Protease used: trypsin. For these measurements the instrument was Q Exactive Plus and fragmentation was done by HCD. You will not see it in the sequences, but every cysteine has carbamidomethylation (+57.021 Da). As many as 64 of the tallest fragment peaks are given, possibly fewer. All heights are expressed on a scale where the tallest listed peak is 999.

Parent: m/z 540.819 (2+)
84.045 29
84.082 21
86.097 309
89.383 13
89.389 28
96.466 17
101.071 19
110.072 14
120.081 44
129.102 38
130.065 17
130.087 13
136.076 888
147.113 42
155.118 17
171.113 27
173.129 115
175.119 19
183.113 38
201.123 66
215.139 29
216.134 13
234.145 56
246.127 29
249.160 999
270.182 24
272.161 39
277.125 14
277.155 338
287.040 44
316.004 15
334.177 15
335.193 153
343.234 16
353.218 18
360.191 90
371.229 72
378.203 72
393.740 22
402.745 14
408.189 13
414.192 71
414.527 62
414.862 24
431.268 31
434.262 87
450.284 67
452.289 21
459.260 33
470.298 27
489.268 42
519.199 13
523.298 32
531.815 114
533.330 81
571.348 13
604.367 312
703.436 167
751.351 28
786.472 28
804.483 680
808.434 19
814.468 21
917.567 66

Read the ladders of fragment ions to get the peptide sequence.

The precursor ion (m/z 540.819, charge 2+) has a neutral mass of 1079.623 Da.

With water plus a proton (19.018) as the starting point, the y ladder from the C-terminus reads:
y1 147.113: +128.095 = K
y2 234.145: +87.032 = S
y3 335.193: +101.048 = T
y4 434.262: +99.069 = V
y5 533.330: +99.068 = V
y6 604.367: +71.037 = A
y7 703.436: +99.069 = V
y8 804.483: +101.047 = T
y9 917.567: +113.084 = L/I
From the last y ion to the intact peptide (MH+): 163.06 = Y

b ladder (N-terminus first), start = proton (1.007):
b2 277.155: +276.148 = tentatively L/I + Y, order unknown
b3 378.203: +101.048 = T

The peptide comes out as YLTVAVVTSK, calculated mass 1079.623 Da. Telling L from I takes more than these masses.

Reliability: firm, 99%
Assigned peaks:
imm(K-NH3): 84.082
imm(L/I): 86.097
y1-H2O+: 129.102
y1-NH3+: 130.087
imm(Y): 136.076
y1+: 147.113
internal VA: 171.113
internal TV-CO: 173.129
internal TV-H2O: 183.113
internal TV: 201.123
internal LT: 215.139
y2-H2O+: 216.134
y2+: 234.145
a2+: 249.160
internal VAV: 270.182
internal TVA: 272.161
b2+: 277.155
y3+: 335.193
b3-H2O+: 360.191
internal TVAV: 371.229
b3+: 378.203
y8-H2O++: 393.740
y8++: 402.745
y4+: 434.262
y9-H2O++: 450.284
b4-H2O+: 459.260
prec-H2O++: 531.815
y5+: 533.330
y6+: 604.367
y7+: 703.436
y8-H2O+: 786.472
y8+: 804.483
y9+: 917.567